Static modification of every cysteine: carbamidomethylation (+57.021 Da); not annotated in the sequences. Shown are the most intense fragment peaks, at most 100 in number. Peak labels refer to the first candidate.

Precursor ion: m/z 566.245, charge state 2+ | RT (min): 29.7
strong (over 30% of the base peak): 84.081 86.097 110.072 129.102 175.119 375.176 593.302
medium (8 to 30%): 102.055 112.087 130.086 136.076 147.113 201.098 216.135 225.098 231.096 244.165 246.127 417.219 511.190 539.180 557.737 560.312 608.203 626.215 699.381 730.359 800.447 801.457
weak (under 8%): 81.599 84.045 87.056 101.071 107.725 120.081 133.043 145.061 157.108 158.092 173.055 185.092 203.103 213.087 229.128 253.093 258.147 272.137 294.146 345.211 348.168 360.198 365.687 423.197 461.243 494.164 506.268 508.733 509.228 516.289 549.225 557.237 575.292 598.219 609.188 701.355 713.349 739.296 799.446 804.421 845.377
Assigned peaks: 86.097 is L/I immonium, 87.056 is N immonium, 110.072 is H immonium, 112.087 is R-NH3 immonium, 145.061 is a2, 157.108 is y1-H2O, 158.092 is y1-NH3, 173.055 is b2, 175.119 is y1, 365.687 is y5++, 375.176 is y2-H2O, 423.197 is y6++, 506.268 is y3, 508.733 is y8++, 511.190 is a5, 539.180 is b5, 557.237 is p-H2O++, 557.737 is p-NH3++, 575.292 is y4-H2O, 593.302 is y4, 598.219 is a6, 608.203 is b6-H2O, 609.188 is b6-NH3, 626.215 is b6, 730.359 is y5, 739.296 is b7, 845.377 is y6
Ranking:
* DGNDHSLW(+31.99)R - 0.90
Modifications: dioxidation on W8; Theoretical neutral mass: 1130.4741 Da; Explained intensity: 45%; Species: Homo sapiens; Residues whose order the peaks leave open: none

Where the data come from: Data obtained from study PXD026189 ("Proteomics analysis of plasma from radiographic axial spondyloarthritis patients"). Sample: Homo sapiens. Recorded for this sample: material: depleted plasma; time: baseline; treatment: none (pre-treatment); clinical group: axial spondyloarthritis, responder. Cleavage enzyme: trypsin. Mass spectrometer: Q Exactive HF.